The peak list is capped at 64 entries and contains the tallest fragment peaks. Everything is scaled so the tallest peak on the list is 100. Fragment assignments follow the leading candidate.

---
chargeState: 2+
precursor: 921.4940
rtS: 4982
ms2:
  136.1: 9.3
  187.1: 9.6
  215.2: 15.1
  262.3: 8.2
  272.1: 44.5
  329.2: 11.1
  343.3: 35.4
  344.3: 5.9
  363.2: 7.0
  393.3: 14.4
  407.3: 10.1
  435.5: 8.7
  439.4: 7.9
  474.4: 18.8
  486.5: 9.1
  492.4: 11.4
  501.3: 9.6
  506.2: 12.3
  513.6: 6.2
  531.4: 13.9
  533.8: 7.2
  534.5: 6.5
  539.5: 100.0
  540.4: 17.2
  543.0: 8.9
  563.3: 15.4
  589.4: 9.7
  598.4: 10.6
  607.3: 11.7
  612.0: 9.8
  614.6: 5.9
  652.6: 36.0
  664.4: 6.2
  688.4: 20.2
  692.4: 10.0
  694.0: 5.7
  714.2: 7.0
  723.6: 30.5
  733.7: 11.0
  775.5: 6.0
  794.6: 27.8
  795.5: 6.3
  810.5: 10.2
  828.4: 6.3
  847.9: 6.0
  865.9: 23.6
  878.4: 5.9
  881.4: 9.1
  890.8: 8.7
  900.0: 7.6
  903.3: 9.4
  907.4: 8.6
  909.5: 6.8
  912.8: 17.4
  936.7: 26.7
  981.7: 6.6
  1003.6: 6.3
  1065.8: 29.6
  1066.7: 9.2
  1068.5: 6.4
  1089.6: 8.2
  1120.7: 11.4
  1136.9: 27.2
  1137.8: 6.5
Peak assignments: y3+ +PAR = 343.3 | y5+ +PV = 539.5 | y6+ +L = 652.6 | y7+ +A = 723.6 | y8+ +A = 794.6 | y10+ +AA = 936.7 | y11+ +E = 1065.8 | y12+ +A = 1136.9 | b2+ +TL = 215.2 | b3+ +G = 272.1 | b4+ +Y = 435.5 | b5+ +G = 492.4 | b6+ +D = 607.3 | b5-H2O+ = 474.4 | b6-H2O+ = 589.4 | b7-H2O+ = 688.4 | a2+ = 187.1 | a4+ = 407.3 | precursor-H2O++ = 912.8 | imm Y = 136.1 | y5+ isotope = 540.4 | y8+ isotope = 795.5 | y11+ isotope = 1066.7 | y12+ isotope = 1137.8
Candidate peptides:
1) TLGYGDVAEAAAALPVPAR (0.99)
Modified residues: none
Monoisotopic mass: 1840.9683 Da
Explained intensity: 60%
Backbone bonds with an ion: 13 of 18
Order not shown by the fragments: T1-L2, P15-V16, P17-R19

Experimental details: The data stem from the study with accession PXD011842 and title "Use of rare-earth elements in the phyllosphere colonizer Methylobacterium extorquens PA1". In terms of species, the sample is from Methylorubrum extorquens PA1. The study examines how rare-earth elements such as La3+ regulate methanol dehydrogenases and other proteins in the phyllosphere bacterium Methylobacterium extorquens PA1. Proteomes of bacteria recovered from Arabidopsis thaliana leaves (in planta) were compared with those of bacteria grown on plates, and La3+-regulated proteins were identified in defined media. Sample conditions: strain: PA1; material: bacterial cells. Digest: trypsin. The measurements used Orbitrap Fusion as the mass spectrometer and HCD for fragmentation. Low-resolution MS/MS; allow 0.5 m/z on fragment masses.